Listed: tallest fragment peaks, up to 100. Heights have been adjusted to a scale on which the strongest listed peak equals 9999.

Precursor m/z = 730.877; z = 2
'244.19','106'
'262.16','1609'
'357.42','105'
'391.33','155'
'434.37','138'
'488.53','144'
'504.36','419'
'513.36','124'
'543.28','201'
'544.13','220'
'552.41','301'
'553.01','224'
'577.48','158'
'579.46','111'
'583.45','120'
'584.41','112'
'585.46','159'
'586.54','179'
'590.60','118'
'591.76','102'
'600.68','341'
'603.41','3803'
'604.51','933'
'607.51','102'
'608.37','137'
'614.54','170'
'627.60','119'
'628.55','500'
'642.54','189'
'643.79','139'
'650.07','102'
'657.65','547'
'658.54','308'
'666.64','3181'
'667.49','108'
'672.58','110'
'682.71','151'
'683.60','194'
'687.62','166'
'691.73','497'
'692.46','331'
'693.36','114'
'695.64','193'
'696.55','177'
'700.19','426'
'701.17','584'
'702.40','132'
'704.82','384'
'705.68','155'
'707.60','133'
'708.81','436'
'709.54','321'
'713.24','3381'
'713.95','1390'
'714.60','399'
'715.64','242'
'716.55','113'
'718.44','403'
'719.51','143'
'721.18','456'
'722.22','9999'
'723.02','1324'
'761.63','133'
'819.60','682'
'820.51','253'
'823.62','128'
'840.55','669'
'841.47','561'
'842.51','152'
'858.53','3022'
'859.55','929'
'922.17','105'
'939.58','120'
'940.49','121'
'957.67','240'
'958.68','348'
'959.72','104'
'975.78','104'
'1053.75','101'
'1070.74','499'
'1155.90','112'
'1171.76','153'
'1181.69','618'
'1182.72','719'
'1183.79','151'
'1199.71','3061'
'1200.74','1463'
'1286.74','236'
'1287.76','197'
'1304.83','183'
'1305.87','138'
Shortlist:
- ENNKRTDVLESR - 99%
Formula: C58H101N21O23
Backbone bonds with an ion: 9 of 11
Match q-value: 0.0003
Protein match: Putative uncharacterized protein YdcP (ydcP, P96633)
Species: Bacillus subtilis
Precursor neutral mass: 1459.739 Da
Stretches of unproven order: K4-R5
Fragment matches:
262.16	y2
504.36	y4
552.41	y9 2+
603.41	y5
604.51	y5 isotope
666.64	y11 2+
718.44	y6
719.51	y6 isotope
722.22	prec-H2O 2+
819.60	y7
820.51	y7 isotope
840.55	b7-H2O
858.53	b7
859.55	b7 isotope
958.68	y8-NH3
959.72	y8-NH3 isotope
1070.74	b9
1181.69	b10-H2O
1182.72	b10-NH3
1183.79	b10-NH3 isotope
1199.71	b10
1200.74	b10 isotope
1286.74	b11
1287.76	b11 isotope

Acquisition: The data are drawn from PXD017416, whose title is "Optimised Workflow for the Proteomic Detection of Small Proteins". The sample derives from Bacillus subtilis subsp. subtilis str. 168. Sample conditions: strain: 168 trp+; material: cells (intracellular proteins); extract: Arg-C digest; method: LTQ Orbitrap Elite, CID. MS2 fragmentation method: CID. Fragments were measured at unit resolution, so match them within 0.5 m/z.